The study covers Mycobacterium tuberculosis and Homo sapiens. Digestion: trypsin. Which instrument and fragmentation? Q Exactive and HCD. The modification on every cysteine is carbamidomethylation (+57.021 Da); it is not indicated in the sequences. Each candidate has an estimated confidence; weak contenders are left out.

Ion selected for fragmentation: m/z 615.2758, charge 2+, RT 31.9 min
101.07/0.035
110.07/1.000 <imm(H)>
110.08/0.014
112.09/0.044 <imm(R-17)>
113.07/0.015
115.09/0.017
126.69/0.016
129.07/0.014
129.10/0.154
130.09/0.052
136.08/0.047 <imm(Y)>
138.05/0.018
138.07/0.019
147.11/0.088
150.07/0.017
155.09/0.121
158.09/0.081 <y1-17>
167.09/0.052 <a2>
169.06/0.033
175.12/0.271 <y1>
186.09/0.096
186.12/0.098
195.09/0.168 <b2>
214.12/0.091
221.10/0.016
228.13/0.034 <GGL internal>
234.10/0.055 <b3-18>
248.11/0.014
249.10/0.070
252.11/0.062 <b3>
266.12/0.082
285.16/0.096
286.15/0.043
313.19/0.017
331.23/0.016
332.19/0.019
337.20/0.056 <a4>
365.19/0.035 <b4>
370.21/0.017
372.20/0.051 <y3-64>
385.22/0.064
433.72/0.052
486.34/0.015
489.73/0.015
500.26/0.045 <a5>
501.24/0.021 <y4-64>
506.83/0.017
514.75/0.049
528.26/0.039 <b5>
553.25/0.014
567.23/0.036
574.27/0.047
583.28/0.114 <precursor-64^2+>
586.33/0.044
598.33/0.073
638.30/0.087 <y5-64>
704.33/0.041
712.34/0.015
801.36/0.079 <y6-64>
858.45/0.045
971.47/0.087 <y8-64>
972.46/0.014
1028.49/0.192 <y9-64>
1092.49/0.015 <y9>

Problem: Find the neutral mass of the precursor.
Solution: Multiplying (m/z − 1.00728) by 2 gives a neutral mass of 1228.537 Da.

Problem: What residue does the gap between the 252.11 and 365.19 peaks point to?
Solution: They sit 113.08 apart, and that matches leucine or isoleucine (L/I) (residue mass 113.08).

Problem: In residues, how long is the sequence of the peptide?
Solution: A total of 10 residues.

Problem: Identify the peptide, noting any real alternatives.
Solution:
#1 HGGLYHENM[+15.9949]R - very strong, 98%